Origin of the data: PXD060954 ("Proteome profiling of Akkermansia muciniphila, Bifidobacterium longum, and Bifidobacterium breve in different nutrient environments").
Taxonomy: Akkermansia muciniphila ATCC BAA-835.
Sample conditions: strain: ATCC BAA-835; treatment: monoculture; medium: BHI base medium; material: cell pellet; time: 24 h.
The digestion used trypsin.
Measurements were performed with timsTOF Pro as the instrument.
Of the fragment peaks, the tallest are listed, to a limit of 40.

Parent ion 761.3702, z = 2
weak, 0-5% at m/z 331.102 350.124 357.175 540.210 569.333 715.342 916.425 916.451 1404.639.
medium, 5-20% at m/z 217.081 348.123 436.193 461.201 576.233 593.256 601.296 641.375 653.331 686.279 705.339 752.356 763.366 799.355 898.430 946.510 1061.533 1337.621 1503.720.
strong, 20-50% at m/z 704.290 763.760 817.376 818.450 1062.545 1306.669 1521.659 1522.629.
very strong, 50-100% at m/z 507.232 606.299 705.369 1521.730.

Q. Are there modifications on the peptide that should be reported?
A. Reportable modification: yes; oxidation on M11.

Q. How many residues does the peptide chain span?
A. Residue count: 14.

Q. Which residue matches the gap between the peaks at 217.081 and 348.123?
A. Taking the difference yields 131.042, in agreement with methionine (M), residue mass 131.040.

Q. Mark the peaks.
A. 436.193 = y4; 507.232 = y5; 606.299 = y6; 705.369 = y7; 818.450 = y8; 946.510 = y9; 1061.533 = y10; 653.331 = y12^2+; 217.081 = b2; 348.123 = b3; 461.201 = b4; 576.233 = b5; 704.290 = b6; 817.376 = b7; 916.451 = b8; 641.375 = y7-64; 686.279 = b6-18; 799.355 = b7-18; 898.430 = b8-18; 752.356 = precursor-18^2+; 1521.730 = precursor; 357.175 = internal LDQ

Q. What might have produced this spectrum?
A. SEMLDQLVVAM(ox)GGR, probability 99%

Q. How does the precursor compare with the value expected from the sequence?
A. Calc. m/z 761.3736, error -4.5 ppm.

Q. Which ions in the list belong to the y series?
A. y4, y5, y6, y7, y8, y9, y10 and y12.